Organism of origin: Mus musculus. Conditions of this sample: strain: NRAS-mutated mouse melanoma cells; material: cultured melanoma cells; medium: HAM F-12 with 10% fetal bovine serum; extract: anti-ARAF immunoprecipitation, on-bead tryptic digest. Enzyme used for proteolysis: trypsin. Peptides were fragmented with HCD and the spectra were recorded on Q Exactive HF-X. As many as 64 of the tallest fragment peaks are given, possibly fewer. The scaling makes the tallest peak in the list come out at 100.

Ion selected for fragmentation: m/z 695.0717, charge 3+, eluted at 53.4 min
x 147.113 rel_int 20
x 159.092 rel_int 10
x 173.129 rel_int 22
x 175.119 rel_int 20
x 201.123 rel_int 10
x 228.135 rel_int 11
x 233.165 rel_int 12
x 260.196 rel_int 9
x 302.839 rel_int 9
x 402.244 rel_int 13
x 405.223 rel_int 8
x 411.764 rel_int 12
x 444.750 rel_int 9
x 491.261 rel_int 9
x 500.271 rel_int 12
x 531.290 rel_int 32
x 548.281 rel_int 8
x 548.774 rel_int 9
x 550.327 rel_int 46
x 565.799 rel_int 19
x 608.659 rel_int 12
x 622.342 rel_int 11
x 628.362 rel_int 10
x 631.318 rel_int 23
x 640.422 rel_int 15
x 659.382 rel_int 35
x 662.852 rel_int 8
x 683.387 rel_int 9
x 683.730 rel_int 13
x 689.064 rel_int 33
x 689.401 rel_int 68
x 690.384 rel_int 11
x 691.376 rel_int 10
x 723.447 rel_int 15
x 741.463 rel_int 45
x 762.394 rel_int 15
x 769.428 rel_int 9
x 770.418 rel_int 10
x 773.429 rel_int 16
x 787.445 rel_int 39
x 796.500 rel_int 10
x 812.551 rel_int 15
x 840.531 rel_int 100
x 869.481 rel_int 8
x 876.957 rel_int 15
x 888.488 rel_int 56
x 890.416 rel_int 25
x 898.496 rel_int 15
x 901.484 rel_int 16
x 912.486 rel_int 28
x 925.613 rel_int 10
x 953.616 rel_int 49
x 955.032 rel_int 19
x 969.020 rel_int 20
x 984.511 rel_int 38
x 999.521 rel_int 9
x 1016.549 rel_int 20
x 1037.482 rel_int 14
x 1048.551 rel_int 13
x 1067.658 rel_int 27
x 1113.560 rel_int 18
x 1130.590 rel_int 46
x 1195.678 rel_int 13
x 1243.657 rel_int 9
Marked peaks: 175.119 [y(1)+], 402.244 [y(3)+], 531.290 [y(4)+], 659.382 [y(5)+], 787.445 [y(6)+], 888.488 [y(7)+], 444.750 [y(7)++], 1016.549 [y(8)+], 1130.590 [y(9)+], 565.799 [y(9)++], 622.342 [y(10)++], 628.362 [y(16)+++], 201.123 [b(2)+], 640.422 [b(6)+], 741.463 [b(7)+], 840.531 [b(8)+], 953.616 [b(9)+], 1067.658 [b(10)+], 898.496 [b(16)++], 769.428 [y(6)-H2O+], 770.418 [y(6)-NH3+], 999.521 [y(8)-NH3+], 500.271 [y(8)-NH3++], 1113.560 [y(9)-NH3+], 723.447 [b(7)-H2O+], 411.764 [b(8)-H2O++], 173.129 [a(2)+], 925.613 [a(9)+], 689.064 [precursor-H2O+++], 689.401 [precursor-NH3+++], 228.135 [int IN]
Putative peptide: SIARVLTVINQTQKENLR (confidence 99%)
PTMs: none; Molecular formula: C89H159N29O28; Calculated mass: 2082.1909 Da; Share of listed intensity explained: 62%; Backbone bonds with an ion: 13 of 17; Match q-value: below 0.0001; Protein match: Large ribosomal subunit protein uL29 (Rpl35, Q6ZWV7); Location: 53-70; Taxon: Mus musculus; Neutral mass: 2082.193 Da; Order not fixed by the main ion series: S1-I2, A3-L6
Probably co-isolated: RTFPEMQFFQQENVRK, charge 3, m/z 695.68; its peaks: 147.113 [y(1)+], 405.223 [b(3)+], 631.318 [b(5)+], 773.429 [y(6)+], 890.416 [b(7)+], 901.484 [y(7)+], 1037.482 [b(8)+], 1048.551 [y(8)+]